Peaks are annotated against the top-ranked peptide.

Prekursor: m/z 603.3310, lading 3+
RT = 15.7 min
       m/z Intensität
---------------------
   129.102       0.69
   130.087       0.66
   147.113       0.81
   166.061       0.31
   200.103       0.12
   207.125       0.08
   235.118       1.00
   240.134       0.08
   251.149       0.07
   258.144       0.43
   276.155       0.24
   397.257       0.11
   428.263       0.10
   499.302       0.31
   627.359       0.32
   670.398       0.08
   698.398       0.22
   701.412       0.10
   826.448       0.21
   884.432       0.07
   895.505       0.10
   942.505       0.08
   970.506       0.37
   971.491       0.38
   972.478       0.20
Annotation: y1-H2O+ (129.102) | y1-NH3+ (130.087) | y1+ (147.113) | int. AQ (200.103) | y2-H2O+ (258.144) | y2+ (276.155) | b4+ (428.263) | b5+ (499.302) | b6+ (627.359) | a7+ (670.398) | b7+ (698.398) | y7+ (701.412) | b8+ (826.448) | y9+ (895.505) | b10+ (970.506)
Putative peptide: RSALAQAQSGHVAAALEK (high)
PTMs: none
Chemical formula: C76H130N26O25
Theoretical neutral mass: 1806.9700 Da
Error: +0.6 ppm
Cleavages seen: 10 of 17
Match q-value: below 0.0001
Stretches of unproven order: R1-L4, V12-L16

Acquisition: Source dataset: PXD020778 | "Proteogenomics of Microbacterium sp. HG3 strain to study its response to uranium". Sample source (organism): Microbacterium sp. Experimental condition: strain: HG3. The protease here was trypsin. Measurements were performed with Q Exactive HF as the instrument.